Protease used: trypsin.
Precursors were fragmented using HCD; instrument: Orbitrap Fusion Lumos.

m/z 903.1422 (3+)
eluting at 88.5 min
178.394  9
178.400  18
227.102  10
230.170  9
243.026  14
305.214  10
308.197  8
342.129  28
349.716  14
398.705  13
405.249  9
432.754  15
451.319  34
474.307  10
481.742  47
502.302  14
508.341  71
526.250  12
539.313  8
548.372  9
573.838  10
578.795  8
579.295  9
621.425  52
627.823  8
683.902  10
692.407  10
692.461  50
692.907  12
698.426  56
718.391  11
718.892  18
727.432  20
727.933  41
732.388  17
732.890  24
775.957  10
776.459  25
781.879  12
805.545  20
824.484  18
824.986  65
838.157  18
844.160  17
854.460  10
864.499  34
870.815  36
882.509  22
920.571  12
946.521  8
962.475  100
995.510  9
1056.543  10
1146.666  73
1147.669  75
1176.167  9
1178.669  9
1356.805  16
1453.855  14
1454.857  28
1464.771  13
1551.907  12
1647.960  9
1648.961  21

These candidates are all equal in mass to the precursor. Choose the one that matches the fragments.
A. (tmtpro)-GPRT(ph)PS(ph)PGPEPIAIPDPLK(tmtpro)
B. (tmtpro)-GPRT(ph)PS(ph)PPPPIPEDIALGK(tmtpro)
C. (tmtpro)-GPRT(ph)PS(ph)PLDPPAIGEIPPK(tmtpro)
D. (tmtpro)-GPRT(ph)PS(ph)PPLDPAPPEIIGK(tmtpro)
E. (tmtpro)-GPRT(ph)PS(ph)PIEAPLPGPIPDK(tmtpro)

The answer is B.

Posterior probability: 0.99
Annotation: 227.102 = internal-PE, 305.214 = tag ion, 308.197 = b3++, 342.129 = internal-PED, 349.716 = b4-H3PO4++, 398.705 = b4++, 405.249 = internal-PPPI, 451.319 = y1, 481.742 = b6-H3PO4++, 502.302 = internal-PPPPI, 508.341 = y2, 526.250 = internal-PEDIA, 573.838 = y8++, 578.795 = b8-H3PO4++, 579.295 = b8-H3PO4++ 13C, 621.425 = y3, 692.461 = y4, 698.426 = b4-H3PO4, 727.432 = y11++, 732.388 = b11-H3PO4++, 732.890 = b11-H3PO4++ 13C, 775.957 = y12++, 805.545 = y5, 824.484 = y13++, 920.571 = y6, 962.475 = b6-H3PO4, 1146.666 = y8, 1147.669 = y8 13C, 1356.805 = y10, 1453.855 = y11, 1647.960 = y13